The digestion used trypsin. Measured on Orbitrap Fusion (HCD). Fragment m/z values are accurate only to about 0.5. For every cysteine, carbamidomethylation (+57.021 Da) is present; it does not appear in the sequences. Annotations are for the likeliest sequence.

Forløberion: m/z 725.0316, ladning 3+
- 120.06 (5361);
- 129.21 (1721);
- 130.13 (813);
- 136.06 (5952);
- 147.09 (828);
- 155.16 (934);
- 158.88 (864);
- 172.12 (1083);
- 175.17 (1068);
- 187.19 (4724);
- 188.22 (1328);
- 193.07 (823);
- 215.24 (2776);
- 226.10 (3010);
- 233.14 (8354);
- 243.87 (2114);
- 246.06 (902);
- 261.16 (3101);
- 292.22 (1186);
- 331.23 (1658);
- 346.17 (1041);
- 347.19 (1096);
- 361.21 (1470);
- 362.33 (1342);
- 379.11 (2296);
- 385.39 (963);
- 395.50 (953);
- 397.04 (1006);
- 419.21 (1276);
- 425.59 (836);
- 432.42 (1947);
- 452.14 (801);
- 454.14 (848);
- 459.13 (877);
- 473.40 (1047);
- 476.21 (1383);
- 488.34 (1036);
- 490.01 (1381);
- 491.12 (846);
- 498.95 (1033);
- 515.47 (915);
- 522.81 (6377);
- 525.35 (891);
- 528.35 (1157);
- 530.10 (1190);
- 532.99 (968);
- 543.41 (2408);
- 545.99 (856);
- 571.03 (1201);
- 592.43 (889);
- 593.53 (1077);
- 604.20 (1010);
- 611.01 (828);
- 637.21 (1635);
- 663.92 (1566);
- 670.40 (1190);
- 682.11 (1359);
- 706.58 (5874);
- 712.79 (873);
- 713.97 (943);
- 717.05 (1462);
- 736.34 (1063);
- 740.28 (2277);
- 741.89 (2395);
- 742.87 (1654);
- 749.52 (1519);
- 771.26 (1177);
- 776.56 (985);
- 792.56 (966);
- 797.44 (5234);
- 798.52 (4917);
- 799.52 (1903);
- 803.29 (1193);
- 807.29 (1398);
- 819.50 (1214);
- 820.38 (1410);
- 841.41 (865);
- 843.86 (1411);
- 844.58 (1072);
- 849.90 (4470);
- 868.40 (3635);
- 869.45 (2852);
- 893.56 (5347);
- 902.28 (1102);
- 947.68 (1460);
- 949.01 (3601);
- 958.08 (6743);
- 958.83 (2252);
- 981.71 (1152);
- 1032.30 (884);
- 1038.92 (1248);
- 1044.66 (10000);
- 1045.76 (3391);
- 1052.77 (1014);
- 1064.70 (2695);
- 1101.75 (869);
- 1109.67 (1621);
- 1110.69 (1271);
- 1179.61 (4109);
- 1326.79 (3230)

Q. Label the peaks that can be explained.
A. 175.17: y1+ | 740.28: y5+ | 797.44: y6+ | 868.40: y7+ | 981.71: y8+ | 1052.77: y9+ | 1109.67: y10+ | 637.21: y11++ | 215.24: b2+ | 346.17: b3+ | 1064.70: b10+ | 532.99: b10++ | 187.19: a2+ | 136.06: Imm-Y | 1110.69: y10+ isotope

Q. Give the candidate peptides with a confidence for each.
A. TIMAGNTVLYGAIAGECYIR
Match confidence: 99%

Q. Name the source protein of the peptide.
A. Glutamate synthase [NADPH] large chain (gltB, A0AAX3WCW4), residues 1386 to 1405; the same sequence is also encoded elsewhere (other genes: 1).

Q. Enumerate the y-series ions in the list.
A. y1, y5, y6, y7, y8, y9, y10 and y11.

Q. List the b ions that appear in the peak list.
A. b2, b3 and b10.

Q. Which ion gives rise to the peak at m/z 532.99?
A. m/z 532.99: b10++, the first 10 residues (TIMAGNTVLY), charge 2+.